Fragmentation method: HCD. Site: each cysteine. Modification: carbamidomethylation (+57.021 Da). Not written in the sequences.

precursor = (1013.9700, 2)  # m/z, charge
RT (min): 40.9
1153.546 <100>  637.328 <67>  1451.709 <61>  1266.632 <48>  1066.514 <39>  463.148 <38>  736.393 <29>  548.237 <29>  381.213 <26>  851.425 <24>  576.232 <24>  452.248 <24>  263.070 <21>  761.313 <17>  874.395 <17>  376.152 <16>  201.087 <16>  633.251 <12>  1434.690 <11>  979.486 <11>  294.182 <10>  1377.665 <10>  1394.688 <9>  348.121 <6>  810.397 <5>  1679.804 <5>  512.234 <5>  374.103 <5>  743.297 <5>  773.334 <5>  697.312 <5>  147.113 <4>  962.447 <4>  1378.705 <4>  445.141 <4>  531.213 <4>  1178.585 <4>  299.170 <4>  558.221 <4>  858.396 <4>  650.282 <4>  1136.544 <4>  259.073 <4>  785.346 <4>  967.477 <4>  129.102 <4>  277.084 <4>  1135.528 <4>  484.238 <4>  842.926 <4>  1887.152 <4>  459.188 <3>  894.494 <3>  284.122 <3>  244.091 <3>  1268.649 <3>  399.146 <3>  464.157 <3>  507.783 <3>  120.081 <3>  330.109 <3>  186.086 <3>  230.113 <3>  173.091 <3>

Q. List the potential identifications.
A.
1) AEM[Oxidation]DLGQLSSQDVGQASFK, probability 0.99

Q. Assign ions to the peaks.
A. [(147.113, "y1"), (294.182, "y2"), (381.213, "y3"), (452.248, "y4"), (637.328, "y6"), (736.393, "y7"), (851.425, "y8"), (979.486, "y9"), (1066.514, "y10"), (1153.546, "y11"), (1266.632, "y12"), (1394.688, "y13"), (1451.709, "y14"), (1679.804, "y16"), (201.087, "b2"), (348.121, "b3"), (463.148, "b4"), (576.232, "b5"), (633.251, "b6"), (761.313, "b7"), (874.395, "b8"), (129.102, "y1-H2O"), (962.447, "y9-NH3"), (1135.528, "y11-H2O"), (1377.665, "y13-NH3"), (1434.690, "y14-NH3"), (284.122, "b3-CH4SO"), (330.109, "b3-H2O"), (445.141, "b4-H2O"), (512.234, "b5-CH4SO"), (558.221, "b5-H2O"), (697.312, "b7-CH4SO"), (743.297, "b7-H2O"), (810.397, "b8-CH4SO"), (173.091, "a2"), (548.237, "a5"), (186.086, "GQ internal"), (244.091, "QD internal"), (259.073, "EM[Oxidation]-H2O internal"), (263.070, "M[Oxidation]D internal"), (277.084, "EM[Oxidation] internal"), (299.170, "LGQ internal"), (376.152, "M[Oxidation]DL internal"), (120.081, "imm(F)")]

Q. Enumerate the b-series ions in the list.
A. b2, b3, b4, b5, b6, b7 and b8.

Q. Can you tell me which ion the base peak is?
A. The ion observed at m/z 1153.546 is y11. It represents the last 11 residues (SSQDVGQASFK), charge 1+.